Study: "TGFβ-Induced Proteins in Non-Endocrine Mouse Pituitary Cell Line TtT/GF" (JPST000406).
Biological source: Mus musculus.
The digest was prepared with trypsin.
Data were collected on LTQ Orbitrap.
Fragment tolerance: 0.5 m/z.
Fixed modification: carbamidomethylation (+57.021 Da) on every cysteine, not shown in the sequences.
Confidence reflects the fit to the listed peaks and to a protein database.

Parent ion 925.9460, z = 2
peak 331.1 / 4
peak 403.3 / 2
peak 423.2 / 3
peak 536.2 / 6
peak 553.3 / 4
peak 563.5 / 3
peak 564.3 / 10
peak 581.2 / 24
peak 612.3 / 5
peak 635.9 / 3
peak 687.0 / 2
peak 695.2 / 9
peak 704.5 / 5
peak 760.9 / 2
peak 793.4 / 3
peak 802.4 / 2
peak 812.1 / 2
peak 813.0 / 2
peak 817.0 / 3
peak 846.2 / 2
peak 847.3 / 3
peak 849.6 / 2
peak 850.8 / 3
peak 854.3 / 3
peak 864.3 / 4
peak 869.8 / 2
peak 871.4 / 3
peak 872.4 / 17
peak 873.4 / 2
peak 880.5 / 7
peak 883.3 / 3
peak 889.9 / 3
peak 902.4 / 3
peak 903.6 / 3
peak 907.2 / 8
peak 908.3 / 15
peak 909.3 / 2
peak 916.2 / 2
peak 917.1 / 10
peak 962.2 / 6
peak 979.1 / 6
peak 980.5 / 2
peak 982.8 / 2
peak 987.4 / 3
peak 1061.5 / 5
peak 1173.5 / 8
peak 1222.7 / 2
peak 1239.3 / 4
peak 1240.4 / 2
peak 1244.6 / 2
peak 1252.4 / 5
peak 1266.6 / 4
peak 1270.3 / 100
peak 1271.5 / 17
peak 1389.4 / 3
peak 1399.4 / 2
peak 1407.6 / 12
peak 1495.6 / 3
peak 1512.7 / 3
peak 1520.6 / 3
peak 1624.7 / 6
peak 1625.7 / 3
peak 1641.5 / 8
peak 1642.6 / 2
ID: CGIIHPGEDFLCLEGK[Label:13C(6)] [50%]; else CGILHPGEDFLCLEGK[Label:13C(6)] [50%]
The sequence fits with Ile and with Leu.
Assignments (best match):
612.3  y5
872.4  y7
987.4  y8
1173.5  y10
1270.3  y11
635.9  y11 2+
1407.6  y12
704.5  y12 2+
1520.6  y13
331.1  b3
581.2  b5
864.3  b8
1239.3  b11
1399.4  b12
1512.7  b13
1641.5  b14
1252.4  y11-H2O
1389.4  y12-H2O
695.2  y12-H2O 2+
846.2  b8-H2O
553.3  a5
917.1  parent-H2O 2+
873.4  y7 iso1
1240.4  b11 iso1
1271.5  y11 iso1
1642.6  b14 iso1